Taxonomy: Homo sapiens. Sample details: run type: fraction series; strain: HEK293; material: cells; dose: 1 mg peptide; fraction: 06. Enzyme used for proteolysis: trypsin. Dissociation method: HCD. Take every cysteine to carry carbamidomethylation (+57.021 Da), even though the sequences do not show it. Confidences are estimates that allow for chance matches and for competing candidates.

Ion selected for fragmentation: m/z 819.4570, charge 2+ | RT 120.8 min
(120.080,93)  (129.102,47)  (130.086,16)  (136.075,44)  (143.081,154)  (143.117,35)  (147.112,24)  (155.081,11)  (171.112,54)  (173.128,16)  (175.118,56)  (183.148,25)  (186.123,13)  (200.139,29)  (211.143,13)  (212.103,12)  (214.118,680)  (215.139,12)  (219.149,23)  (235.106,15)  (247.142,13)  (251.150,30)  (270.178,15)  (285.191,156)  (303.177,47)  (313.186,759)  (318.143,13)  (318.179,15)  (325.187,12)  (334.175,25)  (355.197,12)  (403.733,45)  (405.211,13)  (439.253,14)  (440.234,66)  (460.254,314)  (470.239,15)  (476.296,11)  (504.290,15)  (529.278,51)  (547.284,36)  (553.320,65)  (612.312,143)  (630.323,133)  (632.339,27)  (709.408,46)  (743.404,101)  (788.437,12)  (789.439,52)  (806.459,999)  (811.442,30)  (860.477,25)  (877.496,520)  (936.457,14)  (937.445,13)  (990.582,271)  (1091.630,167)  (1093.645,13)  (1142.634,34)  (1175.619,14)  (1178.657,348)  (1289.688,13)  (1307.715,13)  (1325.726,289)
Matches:
  (carb)-VAVFSTLAPGVLHGAR 99%
Formula: C74H120N22O20
Calculated mass: 1636.9049 Da
Error: -3.3 ppm
Cleavages seen: 13 of 15
From protein: Integrator complex assembly factor WDR73 (WDR73, Q6P4I2)
Order not fixed by the main ion series: G10-V11, G14-A15
Matched peaks: immonium F at 120.080; b1 at 143.081; internal AV-CO at 143.117; internal PG at 155.081; internal AV at 171.112; y1 at 175.118; a2 at 186.123; b2 at 214.118; internal TL at 215.139; internal VF-CO at 219.149; internal FS at 235.106; internal VF at 247.142; internal LH at 251.150; internal GVL at 270.178; a3 at 285.191; y3 at 303.177; b3 at 313.186; internal AVF at 318.179; internal APGV at 325.187; internal VFS at 334.175; y8++ at 403.733; internal AVFS at 405.211; y9++ at 439.253; y4 at 440.234; b4 at 460.254; internal PGVLH at 504.290; b5-H2O at 529.278; b5 at 547.284; y5 at 553.320; b6-H2O at 630.323; y7 at 709.408; b7-H2O at 743.404; y8-NH3 at 789.439; y8 at 806.459; y9-NH3 at 860.477; y9 at 877.496; y10 at 990.582; y11 at 1091.630; y12 at 1178.657; y13-H2O at 1307.715; y13 at 1325.726